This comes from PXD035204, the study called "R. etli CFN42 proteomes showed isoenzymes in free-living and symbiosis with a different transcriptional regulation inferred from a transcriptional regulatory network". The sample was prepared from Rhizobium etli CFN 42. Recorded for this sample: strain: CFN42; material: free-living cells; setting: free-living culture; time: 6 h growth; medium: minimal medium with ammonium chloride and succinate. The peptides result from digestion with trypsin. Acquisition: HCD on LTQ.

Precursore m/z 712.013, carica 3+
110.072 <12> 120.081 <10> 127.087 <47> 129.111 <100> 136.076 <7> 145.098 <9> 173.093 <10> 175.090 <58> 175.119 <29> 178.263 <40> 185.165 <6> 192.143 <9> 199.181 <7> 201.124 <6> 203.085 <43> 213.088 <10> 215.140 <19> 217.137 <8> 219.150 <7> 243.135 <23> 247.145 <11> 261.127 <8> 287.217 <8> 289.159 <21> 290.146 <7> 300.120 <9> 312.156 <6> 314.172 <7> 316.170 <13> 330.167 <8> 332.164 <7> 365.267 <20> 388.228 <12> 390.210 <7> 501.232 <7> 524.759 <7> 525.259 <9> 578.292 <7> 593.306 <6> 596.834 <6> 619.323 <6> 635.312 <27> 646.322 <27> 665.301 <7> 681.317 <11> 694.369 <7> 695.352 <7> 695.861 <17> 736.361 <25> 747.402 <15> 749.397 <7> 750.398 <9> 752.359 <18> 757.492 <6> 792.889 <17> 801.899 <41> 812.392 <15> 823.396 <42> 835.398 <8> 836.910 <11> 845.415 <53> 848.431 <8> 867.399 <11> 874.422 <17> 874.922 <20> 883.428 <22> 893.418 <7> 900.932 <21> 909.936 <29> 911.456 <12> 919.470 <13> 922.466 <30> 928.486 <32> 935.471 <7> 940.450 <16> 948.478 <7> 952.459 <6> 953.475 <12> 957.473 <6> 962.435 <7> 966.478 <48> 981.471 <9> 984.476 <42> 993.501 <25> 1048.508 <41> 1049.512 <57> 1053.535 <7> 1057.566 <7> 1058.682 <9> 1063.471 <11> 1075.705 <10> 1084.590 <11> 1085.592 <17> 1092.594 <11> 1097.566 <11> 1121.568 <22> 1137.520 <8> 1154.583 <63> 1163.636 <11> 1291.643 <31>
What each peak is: 175.119 (y(1)); 390.210 (y(4)); 578.292 (y(6)); 635.312 (y(7)); 736.361 (y(8)); 883.428 (y(9)); 984.476 (y(10)); 1097.566 (y(11)); 1154.583 (y(12)); 1291.643 (y(13)); 646.322 (y(13)(2+)); 695.861 (y(14)(2+)); 801.899 (y(16)(2+)); 845.415 (y(17)(2+)); 909.936 (y(18)(2+)); 966.478 (y(19)(2+)); 203.085 (b(2)); 316.170 (b(3)); 792.889 (y(16)-18(2+)); 836.910 (y(17)-17(2+)); 900.932 (y(18)-18(2+)); 957.473 (y(19)-18(2+)); 962.435 (b(9)-18); 175.090 (a(2)); 300.120 (int. SPD); 312.156 (int. PDV); 330.167 (int. LES); 619.323 (int. PDVHGI); 110.072 (immonium H); 120.081 (immonium F)
Rank 1: AMLESPDVHGITFTGSTGTGR (confidence 99%)
Modifications: none
Theoretical neutral mass: 2133.0161 Da
Share of listed intensity explained: 40%
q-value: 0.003
Protein match: Probable aldehyde dehydrogenase protein (RHE_CH03161, Q2K5F9)
Protein positions: 210-230
Organism: Rhizobium etli
Peptide ends: one end was not made by the enzyme
Stretches of unproven order: A1-M2, P6-D7, S16-T17, G18-G20